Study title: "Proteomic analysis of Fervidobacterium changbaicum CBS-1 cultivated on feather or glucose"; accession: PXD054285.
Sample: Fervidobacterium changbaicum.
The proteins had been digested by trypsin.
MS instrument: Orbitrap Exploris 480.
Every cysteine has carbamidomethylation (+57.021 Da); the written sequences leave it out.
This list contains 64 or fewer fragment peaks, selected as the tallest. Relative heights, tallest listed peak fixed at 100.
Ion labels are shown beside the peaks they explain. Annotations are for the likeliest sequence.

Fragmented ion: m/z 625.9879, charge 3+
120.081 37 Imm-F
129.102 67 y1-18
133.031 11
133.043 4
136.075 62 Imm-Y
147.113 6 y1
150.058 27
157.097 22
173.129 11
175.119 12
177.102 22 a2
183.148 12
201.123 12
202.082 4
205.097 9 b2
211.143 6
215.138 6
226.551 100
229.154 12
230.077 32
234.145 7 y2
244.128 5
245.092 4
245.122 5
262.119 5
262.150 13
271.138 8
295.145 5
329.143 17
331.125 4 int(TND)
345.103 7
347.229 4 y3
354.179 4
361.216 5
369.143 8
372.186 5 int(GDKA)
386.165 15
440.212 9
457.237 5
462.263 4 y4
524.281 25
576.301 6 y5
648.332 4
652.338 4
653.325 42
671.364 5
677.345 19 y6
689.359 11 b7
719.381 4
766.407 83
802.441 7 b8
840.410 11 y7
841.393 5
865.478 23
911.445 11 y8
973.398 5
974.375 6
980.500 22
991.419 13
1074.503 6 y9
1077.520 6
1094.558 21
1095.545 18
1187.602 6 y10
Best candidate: GFLGDKAIYAYTNDLSK
Match confidence: 98%
Calculated mass: 1874.9414 Da
From protein: TldD/PmbA family protein (CBS1_07075, A0ABX5QSL0)
Measured neutral mass: 1874.942 Da
Probably co-isolated: GVNDVLEYVSR/2 at m/z 625.82, with b2 157.097, y1 175.119, y2 262.150, b3 271.138, y3 361.216, b4 386.165, y4 524.281, y5 653.325, y6 766.407, y7 865.478, y8 980.500